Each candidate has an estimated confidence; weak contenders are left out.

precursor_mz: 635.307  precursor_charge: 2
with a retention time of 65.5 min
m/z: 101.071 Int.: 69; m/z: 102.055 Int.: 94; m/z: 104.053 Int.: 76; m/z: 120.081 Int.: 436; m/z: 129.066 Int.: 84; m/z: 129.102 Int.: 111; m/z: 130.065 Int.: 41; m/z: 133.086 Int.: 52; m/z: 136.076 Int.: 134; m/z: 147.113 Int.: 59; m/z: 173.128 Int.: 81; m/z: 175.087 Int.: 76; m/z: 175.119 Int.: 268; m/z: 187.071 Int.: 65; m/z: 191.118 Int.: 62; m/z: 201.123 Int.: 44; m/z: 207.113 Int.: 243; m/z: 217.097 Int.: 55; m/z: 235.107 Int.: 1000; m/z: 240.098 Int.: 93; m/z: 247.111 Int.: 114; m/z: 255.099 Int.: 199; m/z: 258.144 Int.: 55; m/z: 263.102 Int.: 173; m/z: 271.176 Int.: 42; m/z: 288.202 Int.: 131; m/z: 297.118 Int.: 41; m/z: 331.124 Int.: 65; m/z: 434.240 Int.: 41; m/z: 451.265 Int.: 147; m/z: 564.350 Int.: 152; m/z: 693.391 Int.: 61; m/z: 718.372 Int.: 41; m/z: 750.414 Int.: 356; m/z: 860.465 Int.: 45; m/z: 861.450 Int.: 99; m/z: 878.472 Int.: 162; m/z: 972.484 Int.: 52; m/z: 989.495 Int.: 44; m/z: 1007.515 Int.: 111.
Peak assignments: y1 = 175.119, y2 = 288.202, y3 = 451.265, y4 = 564.350, y5 = 693.391, y6 = 750.414, y7 = 878.472, y8 = 1007.515, b2 = 263.102, y2-NH3 = 271.176, y3-NH3 = 434.240, y7-H2O = 860.465, y7-NH3 = 861.450, y8-H2O = 989.495, a2 = 235.107, int. GE = 187.071, Q immonium = 101.071, E immonium = 102.055, F immonium = 120.081, Y immonium = 136.076
Ranked matches: {"DFEQGELYLR": 0.99}
Mods: none; Calculated mass: 1268.6037 Da; Share of listed intensity explained: 69%; Species: Homo sapiens; Neutral mass: 1268.599 Da; Residues the ladder does not order: D1-F2

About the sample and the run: The sample was taken from Homo sapiens. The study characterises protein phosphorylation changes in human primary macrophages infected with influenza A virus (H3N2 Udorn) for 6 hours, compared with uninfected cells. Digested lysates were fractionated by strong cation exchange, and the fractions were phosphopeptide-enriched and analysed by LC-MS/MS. Experimental condition: material: primary macrophages; treatment: uninfected; time: 6 h; extract: phosphopeptide enrichment (iron affinity); method: Q Exactive positive DDA top10 HCD, 110 min gradient. Fragmentation was carried out by HCD.